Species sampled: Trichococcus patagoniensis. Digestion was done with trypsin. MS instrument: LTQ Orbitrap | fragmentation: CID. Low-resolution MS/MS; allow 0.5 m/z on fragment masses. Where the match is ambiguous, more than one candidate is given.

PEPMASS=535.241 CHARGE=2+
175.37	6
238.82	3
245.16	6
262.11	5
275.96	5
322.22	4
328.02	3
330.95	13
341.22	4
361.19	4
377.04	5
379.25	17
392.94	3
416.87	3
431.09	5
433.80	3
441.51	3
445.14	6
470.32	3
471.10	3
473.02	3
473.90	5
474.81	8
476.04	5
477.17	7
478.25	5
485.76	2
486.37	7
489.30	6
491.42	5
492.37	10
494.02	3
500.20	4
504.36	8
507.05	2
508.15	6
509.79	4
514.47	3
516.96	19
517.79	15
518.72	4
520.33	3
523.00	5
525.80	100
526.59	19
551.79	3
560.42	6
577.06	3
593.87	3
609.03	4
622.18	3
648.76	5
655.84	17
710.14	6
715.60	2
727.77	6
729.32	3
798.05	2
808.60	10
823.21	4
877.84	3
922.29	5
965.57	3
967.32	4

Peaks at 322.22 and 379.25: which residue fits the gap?
Gap: 57.03 | Match: glycine (G) | Residue mass: 57.02

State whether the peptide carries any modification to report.
Yes. Reportable: oxidation on M2.

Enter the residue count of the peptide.
9 residues long.

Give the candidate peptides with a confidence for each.
NM(ox)DNSIGFR [99%]

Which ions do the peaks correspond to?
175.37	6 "y_1"
238.82	3 "?"
245.16	6 "b_2-17"
262.11	5 "b_2"
275.96	5 "?"
322.22	4 "y_2"
328.02	3 "?"
330.95	13 "?"
341.22	4 "?"
361.19	4 "?"
377.04	5 "b_3"
379.25	17 "y_3"
392.94	3 "?"
416.87	3 "?"
431.09	5 "?"
433.80	3 "?"
441.51	3 "?"
445.14	6 "?"
470.32	3 "?"
471.10	3 "?"
473.02	3 "?"
473.90	5 "?"
474.81	8 "?"
476.04	5 "?"
477.17	7 "?"
478.25	5 "?"
485.76	2 "?"
486.37	7 "?"
489.30	6 "?"
491.42	5 "?"
492.37	10 "y_4"
494.02	3 "?"
500.20	4 "?"
504.36	8 "?"
507.05	2 "?"
508.15	6 "?"
509.79	4 "?"
514.47	3 "?"
516.96	19 "?"
517.79	15 "?"
518.72	4 "?"
520.33	3 "?"
523.00	5 "?"
525.80	100 "precursor-18^2"
526.59	19 "?"
551.79	3 "?"
560.42	6 "?"
577.06	3 "?"
593.87	3 "?"
609.03	4 "?"
622.18	3 "?"
648.76	5 "?"
655.84	17 "?"
710.14	6 "?"
715.60	2 "?"
727.77	6 "?"
729.32	3 "?"
798.05	2 "?"
808.60	10 "y_7"
823.21	4 "?"
877.84	3 "?"
922.29	5 "?"
965.57	3 "?"
967.32	4 "?"

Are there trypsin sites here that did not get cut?
It has none.

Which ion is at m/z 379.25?
Identity of m/z 379.25: y_3 - the last 3 residues (GFR), charge 1+.

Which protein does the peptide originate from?
Putative pre-16S rRNA nuclease (C8U37_101184, A0A2T5IR99), residues 64 to 72.

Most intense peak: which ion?
m/z 525.80: precursor-18^2, the whole peptide after loss of water.